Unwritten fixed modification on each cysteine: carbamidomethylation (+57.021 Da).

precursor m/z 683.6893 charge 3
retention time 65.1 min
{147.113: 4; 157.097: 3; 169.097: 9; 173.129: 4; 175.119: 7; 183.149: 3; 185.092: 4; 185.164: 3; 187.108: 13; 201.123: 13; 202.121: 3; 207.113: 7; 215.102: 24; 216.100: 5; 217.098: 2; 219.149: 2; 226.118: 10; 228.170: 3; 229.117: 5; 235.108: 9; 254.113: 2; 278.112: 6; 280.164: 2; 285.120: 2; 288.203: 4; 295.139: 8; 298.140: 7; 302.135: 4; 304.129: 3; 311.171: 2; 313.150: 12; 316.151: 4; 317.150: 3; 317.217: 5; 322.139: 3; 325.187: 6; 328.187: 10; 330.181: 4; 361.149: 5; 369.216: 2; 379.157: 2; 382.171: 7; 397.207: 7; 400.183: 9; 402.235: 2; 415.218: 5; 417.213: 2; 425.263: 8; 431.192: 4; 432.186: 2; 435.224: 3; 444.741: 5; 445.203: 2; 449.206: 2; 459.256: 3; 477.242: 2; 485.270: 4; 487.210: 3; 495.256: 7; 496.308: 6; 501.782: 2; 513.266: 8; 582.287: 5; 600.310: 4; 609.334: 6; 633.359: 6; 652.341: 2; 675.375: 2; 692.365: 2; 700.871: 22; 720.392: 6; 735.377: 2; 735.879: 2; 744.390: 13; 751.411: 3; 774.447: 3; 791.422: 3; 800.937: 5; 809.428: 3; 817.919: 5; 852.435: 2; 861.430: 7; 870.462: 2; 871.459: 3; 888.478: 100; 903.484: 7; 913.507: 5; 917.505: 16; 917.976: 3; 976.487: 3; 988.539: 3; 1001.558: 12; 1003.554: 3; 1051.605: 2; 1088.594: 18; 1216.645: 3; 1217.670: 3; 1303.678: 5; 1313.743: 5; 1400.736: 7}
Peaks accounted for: y1 +R at 175.12, y2 +L at 288.20, y3 +H at 425.26, y4 +A at 496.31, y5 +H at 633.36, y6 +S at 720.39, y7 +A at 791.42, y8 +P at 888.48, y8 2+ at 444.74, y9 +L at 1001.56, y10 +S at 1088.59, y11 +Q at 1216.65, y12 +S at 1303.68, y12 2+ at 652.34, y13 +P at 1400.74, y13 2+ at 700.87, y14 2+ +S at 744.39, y15 2+ +F at 817.92, y16 2+ +S at 861.43, y17 2+ +L at 917.98, b2 +VD at 215.10, b3 +L at 328.19, b4 +S at 415.22, y8-H2O at 870.46, y8-NH3 at 871.46, y11-NH3 2+ at 600.31, y13-NH3 2+ at 692.37, y14-H2O 2+ at 735.38, y14-NH3 2+ at 735.88, y16-H2O 2+ at 852.44, b4-H2O at 397.21, a2 at 187.11, int SP-CO at 157.10, int PA at 169.10, int LS-CO at 173.13, int SP at 185.09, int LS at 201.12, int SF-CO at 207.11, int SF-H2O at 217.10, int DL at 229.12, int SF at 235.11, int PSQ-H2O at 295.14, int DLS-H2O at 298.14, int SFS-H2O at 304.13, int PSQ at 313.15, int DLS at 316.15, int SFS at 322.14, int SPSQ at 400.18, int LSFS at 435.22, int PSQSL at 513.27
Peptide: VDLSFSPSQSLPASHAHLR
ID confidence: 0.99
Other candidates: none
PTMs: none; Formula: C90H141N27O28; Monoisotopic mass: 2048.0439 Da; Error: +1.0 ppm; Explained intensity: 69%; Species: Homo sapiens; Measured neutral mass: 2048.046 Da

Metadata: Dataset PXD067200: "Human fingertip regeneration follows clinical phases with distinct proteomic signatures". Sampled organism(s): Homo sapiens. Wound fluid proteins separated by gel; gel regions excised, reduced, alkylated, in-gel trypsin digested; retention time peptide standards spiked; nano-LC with trap column, 90 min gradient; Q Exactive HF data-dependent acquisition, label-free. The sample: material: wound fluid; clinical group: fingertip amputation wound; treatment: silicone finger cap. Protease: trypsin. The instrument used was Q Exactive HF.